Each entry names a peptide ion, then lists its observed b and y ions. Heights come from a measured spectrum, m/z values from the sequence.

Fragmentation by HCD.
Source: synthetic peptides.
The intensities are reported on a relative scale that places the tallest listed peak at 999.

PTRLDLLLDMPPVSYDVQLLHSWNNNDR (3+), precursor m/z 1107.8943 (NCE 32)
1826.936 | 86 [b16]
1610.767 | 109 [y13]
1396.672 | 170 [y11]
1268.613 | 271 [y10]
1168.639 | 809 [b10]
1155.529 | 435 [y9]
1143.042 | 86 [y19 2+]
1084.077 | 77 [b19 2+]
1077.522 | 316 [y18 2+]
1042.445 | 769 [y8]
1037.599 | 999 [b9]
1027.535 | 73 [b18 2+]
963.506 | 98 [b17 2+]
930.935 | 78 [y15 2+]
922.572 | 87 [b8]
913.971 | 136 [b16 2+]
905.386 | 711 [y7]
887.419 | 141 [y14 2+]
818.354 | 320 [y6]
809.488 | 113 [b7]
805.887 | 59 [y13 2+]
748.374 | 148 [y12 2+]
731.410 | 74 [b13 2+]
698.839 | 97 [y11 2+]
696.404 | 85 [b6]
634.810 | 60 [y10 2+]
633.350 | 60 [b11 2+]
632.275 | 198 [y5]
583.320 | 312 [b5]
578.268 | 157 [y9 2+]
521.726 | 365 [y8 2+]
519.303 | 400 [b9 2+]
518.232 | 114 [y4]
404.189 | 52 [y3]
175.119 | 428 [y1]

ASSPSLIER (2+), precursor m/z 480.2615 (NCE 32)
888.479 | 60 [y8]
801.446 | 283 [y7]
785.404 | 3 [b8]
714.414 | 836 [y6]
617.362 | 666 [y5]
530.330 | 364 [y4]
430.193 | 2 [b5]
417.246 | 347 [y3]
401.227 | 109 [y7 2+]
357.711 | 999 [y6 2+]
343.161 | 2 [b4]
309.184 | 7 [y5 2+]
304.162 | 119 [y2]
265.668 | 7 [y4 2+]
246.108 | 5 [b3]
175.119 | 155 [y1]
159.076 | 110 [b2]

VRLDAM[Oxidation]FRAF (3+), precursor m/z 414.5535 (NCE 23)
873.392 | 1 [y7]
758.365 | 3 [y6]
702.360 | 18 [b6]
687.328 | 22 [y5]
571.792 | 20 [y9 2+]
555.325 | 204 [b5]
540.293 | 275 [y4]
538.787 | 49 [b9 2+]
503.269 | 39 [b8 2+]
493.742 | 4 [y8 2+]
484.288 | 110 [b4]
437.200 | 1 [y7 2+]
425.218 | 1 [b7 2+]
393.224 | 999 [y3]
379.686 | 41 [y6 2+]
369.261 | 4 [b3]
351.684 | 56 [b6 2+]
344.168 | 54 [y5 2+]
278.166 | 22 [b5 2+]
270.650 | 17 [y4 2+]
256.177 | 13 [b2]
242.648 | 14 [b4 2+]
237.123 | 13 [y2]
166.086 | 51 [y1]

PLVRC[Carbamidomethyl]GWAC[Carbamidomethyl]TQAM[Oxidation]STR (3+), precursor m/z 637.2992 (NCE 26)
1201.561 | 82 [b10]
1100.513 | 129 [b9]
1041.445 | 181 [y9]
970.408 | 516 [y8]
940.482 | 609 [b8]
906.919 | 344 [y15 2+]
869.445 | 353 [b7]
850.377 | 766 [y14 2+]
810.377 | 783 [y7]
800.843 | 217 [y13 2+]
774.349 | 80 [b13 2+]
709.330 | 688 [y6]
700.832 | 214 [b12 2+]
683.366 | 96 [b6]
665.313 | 468 [b11 2+]
626.344 | 45 [b5]
614.266 | 40 [y10 2+]
601.284 | 999 [b10 2+]
581.271 | 945 [y5]
550.760 | 625 [b9 2+]
521.226 | 146 [y9 2+]
510.234 | 341 [y4]
485.708 | 378 [y8 2+]
470.745 | 884 [b8 2+]
466.314 | 94 [b4]
435.226 | 521 [b7 2+]
405.692 | 264 [y7 2+]
363.199 | 233 [y3]
355.169 | 65 [y6 2+]
342.187 | 41 [b6 2+]
310.213 | 62 [b3]
291.139 | 72 [y5 2+]
276.167 | 68 [y2]
211.144 | 346 [b2]
175.119 | 73 [y1]

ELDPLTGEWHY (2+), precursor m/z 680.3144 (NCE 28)
1230.579 | 3 [y10]
1117.495 | 212 [y9]
1041.489 | 2 [b9]
1002.468 | 550 [y8]
905.415 | 92 [y7]
855.409 | 6 [b8]
792.331 | 469 [y6]
726.367 | 4 [b7]
691.283 | 387 [y5]
669.345 | 34 [b6]
634.262 | 38 [y4]
615.793 | 3 [y10 2+]
589.777 | 3 [b10 2+]
568.298 | 26 [b5]
559.251 | 195 [y9 2+]
505.219 | 146 [y3]
501.738 | 999 [y8 2+]
455.214 | 21 [b4]
453.211 | 16 [y7 2+]
396.669 | 3 [y6 2+]
358.161 | 129 [b3]
319.140 | 175 [y2]
243.134 | 152 [b2]
182.081 | 27 [y1]

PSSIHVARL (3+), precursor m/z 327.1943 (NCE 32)
795.484 | 16 [y7]
708.452 | 101 [y6]
595.367 | 804 [y5]
522.267 | 23 [b5]
458.309 | 999 [y4]
441.761 | 53 [y8 2+]
398.245 | 35 [y7 2+]
359.240 | 547 [y3]
354.729 | 50 [y6 2+]
298.187 | 759 [y5 2+]
288.203 | 48 [y2]
272.124 | 162 [b3]
261.637 | 36 [b5 2+]
185.092 | 56 [b2]
132.102 | 8 [y1]

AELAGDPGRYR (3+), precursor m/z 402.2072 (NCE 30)
891.443 | 7 [y8]
820.406 | 3 [y7]
648.358 | 32 [y5]
567.289 | 20 [y10 2+]
502.767 | 164 [y9 2+]
446.225 | 143 [y8 2+]
410.707 | 41 [y7 2+]
338.182 | 10 [y2]
324.682 | 999 [y5 2+]
314.171 | 14 [b3]
276.156 | 2 [y4 2+]
247.645 | 2 [y3 2+]
201.087 | 133 [b2]
175.119 | 44 [y1]

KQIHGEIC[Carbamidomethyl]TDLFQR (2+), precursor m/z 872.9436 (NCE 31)
1488.726 | 129 [y12]
1375.642 | 628 [y11]
1238.583 | 999 [y10]
1182.557 | 345 [b10]
1181.562 | 201 [y9]
1052.519 | 329 [y8]
939.435 | 318 [y7]
808.896 | 108 [y13 2+]
806.452 | 103 [b7]
744.867 | 390 [y12 2+]
693.368 | 201 [b6]
688.325 | 657 [y11 2+]
564.325 | 132 [b5]
563.330 | 420 [y4]
507.304 | 471 [b4]
370.245 | 308 [b3]
257.161 | 94 [b2]
175.119 | 425 [y1]